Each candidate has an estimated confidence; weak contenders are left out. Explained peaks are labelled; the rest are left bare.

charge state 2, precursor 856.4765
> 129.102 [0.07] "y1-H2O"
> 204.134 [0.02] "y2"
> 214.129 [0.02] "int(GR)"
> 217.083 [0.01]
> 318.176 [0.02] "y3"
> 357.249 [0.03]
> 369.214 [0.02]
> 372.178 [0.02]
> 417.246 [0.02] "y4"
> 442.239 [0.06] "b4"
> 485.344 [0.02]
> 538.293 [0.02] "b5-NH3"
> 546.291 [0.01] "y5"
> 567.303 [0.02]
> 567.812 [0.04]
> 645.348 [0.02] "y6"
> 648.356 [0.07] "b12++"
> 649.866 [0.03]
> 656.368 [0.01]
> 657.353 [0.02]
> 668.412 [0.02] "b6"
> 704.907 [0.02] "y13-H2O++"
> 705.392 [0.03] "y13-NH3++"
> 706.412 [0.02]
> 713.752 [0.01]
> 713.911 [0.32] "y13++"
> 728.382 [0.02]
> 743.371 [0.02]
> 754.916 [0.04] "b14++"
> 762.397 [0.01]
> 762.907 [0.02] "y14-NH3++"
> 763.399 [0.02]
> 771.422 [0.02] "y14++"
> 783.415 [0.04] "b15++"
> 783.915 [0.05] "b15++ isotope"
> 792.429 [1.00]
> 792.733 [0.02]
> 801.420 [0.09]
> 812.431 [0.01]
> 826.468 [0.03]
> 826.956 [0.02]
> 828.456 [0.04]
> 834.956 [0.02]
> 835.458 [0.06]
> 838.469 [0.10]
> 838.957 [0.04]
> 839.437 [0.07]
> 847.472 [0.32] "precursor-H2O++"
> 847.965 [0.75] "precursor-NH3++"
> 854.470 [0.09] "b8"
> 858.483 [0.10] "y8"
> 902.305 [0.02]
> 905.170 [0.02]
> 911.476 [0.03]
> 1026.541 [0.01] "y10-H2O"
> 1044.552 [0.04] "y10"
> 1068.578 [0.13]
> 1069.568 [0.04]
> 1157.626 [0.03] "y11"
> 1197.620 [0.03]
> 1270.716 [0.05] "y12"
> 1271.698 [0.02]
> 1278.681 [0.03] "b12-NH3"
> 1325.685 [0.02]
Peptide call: VADRLIGEGRVEVNGK, 99%
Theoretical neutral mass: 1710.9377 Da | Precursor error: +0.4 ppm | Matched intensity: 52% | Bonds covered: 12 of 15 | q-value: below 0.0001 | Protein match: Pseudouridine synthase (Amuc_0242, B2UMD6) | Position in protein: 30-45 | Protein's organism: Akkermansia muciniphila
Apparently also in the isolation window: SVSLQEPAVPQSGREK (2+, m/z 856.45): y7 801.42, y10 1068.58, y11 1197.62, y12 1325.69

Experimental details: The sample comes from Akkermansia muciniphila ATCC BAA-835. The sample: strain: MucT (ATCC BAA-835); material: cells; medium: basal medium; treatment: vehicle control; time: 12 h. The enzyme used for digestion was trypsin. MS instrument: Orbitrap Exploris 480 | fragmentation: HCD.